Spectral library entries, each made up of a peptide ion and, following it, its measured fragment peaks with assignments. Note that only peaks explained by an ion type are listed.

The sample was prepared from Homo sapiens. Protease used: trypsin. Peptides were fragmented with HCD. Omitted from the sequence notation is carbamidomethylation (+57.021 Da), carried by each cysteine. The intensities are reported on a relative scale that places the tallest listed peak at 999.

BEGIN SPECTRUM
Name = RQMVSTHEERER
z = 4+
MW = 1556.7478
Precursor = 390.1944
m/e,Rel. Int.,Ion
104.053,353,imm. M
110.072,189,imm. H
112.087,50,imm. R-NH3
157.109,30,y1-H2O
175.119,139,y1
257.172,40,a2
285.167,664,b2
285.807,67,y6+++
295.156,73,y4++
301.658,27,b5++
304.162,28,y2
319.489,28,y7+++
348.500,32,y8+++
359.677,58,y5++
388.213,214,a3
399.181,31,b3-NH3
416.207,787,b3
419.694,85,y6-NH3++
428.207,248,y6++
460.262,36,y3
478.731,224,y7++
487.281,52,a4
513.242,94,y8-H2O++
513.732,59,y8-NH3++
515.276,113,b4
522.247,999,y8++
571.781,197,y9++
584.298,51,b5-H2O
589.306,39,y4
602.309,43,b5
END SPECTRUM
Probability correct: 0.99

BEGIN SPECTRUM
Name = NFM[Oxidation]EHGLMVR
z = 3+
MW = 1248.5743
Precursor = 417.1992
m/e,Rel. Int.,Ion
110.072,253,imm. H
120.081,430,imm. F
175.119,456,y1
231.115,159,int. MV
234.124,255,a2
245.092,155,b2-NH3
267.109,87,int. EH
274.187,214,y2
356.699,552,y6++
405.229,762,y3
412.217,246,y7-H2O++
421.220,158,y7++
462.739,246,y8-CH4SO++
486.231,92,y8-NH3++
494.740,396,y8++
518.313,232,y4
536.275,149,y9-CH4SO++
568.273,251,y9++
575.334,999,y5
712.396,307,y6
823.427,157,y7-H2O
841.439,178,y7
END SPECTRUM
Probability correct: 0.99